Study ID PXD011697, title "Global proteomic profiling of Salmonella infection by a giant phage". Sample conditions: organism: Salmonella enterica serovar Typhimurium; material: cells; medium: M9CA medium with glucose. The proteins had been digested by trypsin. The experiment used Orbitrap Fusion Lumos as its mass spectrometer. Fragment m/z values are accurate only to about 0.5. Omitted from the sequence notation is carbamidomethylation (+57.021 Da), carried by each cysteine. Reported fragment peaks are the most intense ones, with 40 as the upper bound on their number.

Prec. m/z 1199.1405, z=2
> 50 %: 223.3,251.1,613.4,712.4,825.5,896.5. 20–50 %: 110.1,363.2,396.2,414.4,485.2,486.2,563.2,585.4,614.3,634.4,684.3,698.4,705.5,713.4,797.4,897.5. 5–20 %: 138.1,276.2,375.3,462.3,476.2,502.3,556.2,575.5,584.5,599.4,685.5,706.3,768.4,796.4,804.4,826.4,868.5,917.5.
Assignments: y2 +EK at 276.2; y3 +V at 375.3; y4 +T at 476.2; y5 +S at 563.2; y6 +A at 634.4; y7 +A at 705.5; y8 +V at 804.4; y9 +L at 917.5; b2 +HI at 251.1; b3 +Y at 414.4; b4 +A at 485.2; b5 +Q at 613.4; b6 +V at 712.4; b7 +I at 825.5; b8 +A at 896.5; b3-H2O at 396.2; a2 at 223.3; a5 at 585.4; a8 at 868.5; b15^2 or a7 at 797.4; b5+i at 614.3; y7+i at 706.3; b6+i at 713.4; b7+i at 826.4; b8+i at 897.5
Proposed peptides:
- HIYAQVIAPNGSEVLVAASTVEK selected as M+1 | 0.90
PTMs: none | Molecular formula: C107H174N28O34 | Theoretical neutral mass: 2395.2747 Da | Explained intensity: 76% | Backbone bonds with an ion: 15 of 22